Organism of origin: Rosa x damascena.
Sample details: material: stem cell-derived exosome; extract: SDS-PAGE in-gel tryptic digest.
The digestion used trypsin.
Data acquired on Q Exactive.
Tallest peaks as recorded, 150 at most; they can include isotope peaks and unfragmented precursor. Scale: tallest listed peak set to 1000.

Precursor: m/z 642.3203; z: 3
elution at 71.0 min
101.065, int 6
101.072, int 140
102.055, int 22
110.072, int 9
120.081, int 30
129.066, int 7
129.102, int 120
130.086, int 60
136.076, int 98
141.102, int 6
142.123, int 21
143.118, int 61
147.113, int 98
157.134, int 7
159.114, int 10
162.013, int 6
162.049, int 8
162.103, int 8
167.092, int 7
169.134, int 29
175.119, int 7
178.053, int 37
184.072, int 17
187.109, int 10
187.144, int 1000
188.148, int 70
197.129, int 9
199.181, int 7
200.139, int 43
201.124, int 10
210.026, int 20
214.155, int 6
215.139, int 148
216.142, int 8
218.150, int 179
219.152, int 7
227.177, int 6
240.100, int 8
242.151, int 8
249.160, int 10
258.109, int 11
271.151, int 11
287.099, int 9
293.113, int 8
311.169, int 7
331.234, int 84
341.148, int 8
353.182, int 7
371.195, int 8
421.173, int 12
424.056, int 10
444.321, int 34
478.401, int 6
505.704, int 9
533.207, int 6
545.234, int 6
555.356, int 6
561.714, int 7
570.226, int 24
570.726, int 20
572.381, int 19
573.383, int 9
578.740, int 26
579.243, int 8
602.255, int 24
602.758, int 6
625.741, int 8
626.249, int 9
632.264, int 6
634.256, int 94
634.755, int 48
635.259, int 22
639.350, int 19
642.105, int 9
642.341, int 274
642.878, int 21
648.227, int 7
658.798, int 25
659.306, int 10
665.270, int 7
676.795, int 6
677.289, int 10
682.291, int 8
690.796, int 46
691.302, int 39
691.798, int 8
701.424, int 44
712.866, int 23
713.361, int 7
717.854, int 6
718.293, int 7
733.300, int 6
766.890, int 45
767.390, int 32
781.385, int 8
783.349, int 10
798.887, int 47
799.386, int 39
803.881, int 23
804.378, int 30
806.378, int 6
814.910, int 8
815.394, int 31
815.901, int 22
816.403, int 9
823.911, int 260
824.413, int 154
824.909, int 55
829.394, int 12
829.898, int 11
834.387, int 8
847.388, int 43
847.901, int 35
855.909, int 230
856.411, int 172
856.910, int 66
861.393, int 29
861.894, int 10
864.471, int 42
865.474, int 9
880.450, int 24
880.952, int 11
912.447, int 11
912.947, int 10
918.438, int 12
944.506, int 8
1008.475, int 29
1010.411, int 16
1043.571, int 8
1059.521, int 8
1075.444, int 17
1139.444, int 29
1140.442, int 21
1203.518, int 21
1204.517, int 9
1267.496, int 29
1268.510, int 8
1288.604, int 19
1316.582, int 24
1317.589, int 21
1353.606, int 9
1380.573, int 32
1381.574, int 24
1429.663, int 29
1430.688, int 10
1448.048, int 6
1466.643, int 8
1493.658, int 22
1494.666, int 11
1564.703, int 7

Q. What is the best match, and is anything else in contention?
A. TLND[+57.0215]M[+15.9949]RQEYEQLIAK, probability 90%

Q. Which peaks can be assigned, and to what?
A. 101.065 -> y2-NH3++; 101.072 -> imm Q; 102.055 -> imm E; 129.102 -> y1-H2O; 130.086 -> y1-NH3; 136.076 -> imm Y; 147.113 -> y1; 187.144 -> a2; 188.148 -> a2 isotope; 197.129 -> b2-H2O; 199.181 -> int. LI-CO; 200.139 -> y2-H2O; 201.124 -> y2-NH3; 214.155 -> int. QL-CO; 215.139 -> b2; 216.142 -> b2 isotope; 218.150 -> y2; 219.152 -> y2 isotope; 227.177 -> int. LI; 240.100 -> int. QE-H2O; 242.151 -> int. QL; 258.109 -> int. QE; 287.099 -> int. ND[+57.0215]; 293.113 -> int. EY; 311.169 -> b3-H2O; 331.234 -> y3; 353.182 -> int. EQL-H2O; 371.195 -> int. EQL; 421.173 -> int. QEY; 444.321 -> y4; 555.356 -> y5-NH3; 572.381 -> y5; 573.383 -> y5 isotope; 639.350 -> y10++; 677.289 -> b10++; 701.424 -> y6; 712.866 -> y11++; 713.361 -> y11++ isotope; 766.890 -> y12-CH4SO++; 767.390 -> y12-CH4SO++ isotope; 798.887 -> y12++; 799.386 -> y12++ isotope; 804.378 -> b6; 823.911 -> y13-CH4SO++; 824.413 -> y13-CH4SO++ isotope; 824.909 -> y13-CH4SO++ 2nd isotope; 847.388 -> y13-NH3++; 855.909 -> y13++; 856.411 -> y13++ isotope; 856.910 -> y13++ 2nd isotope; 864.471 -> y7; 865.474 -> y7 isotope; 880.450 -> y14-CH4SO++; 880.952 -> y14-CH4SO++ isotope; 912.447 -> y14++; 912.947 -> y14++ isotope

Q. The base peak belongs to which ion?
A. The peak at m/z 187.144 is the ion a2, which here means the first 2 residues (TL), charge 1+, minus CO.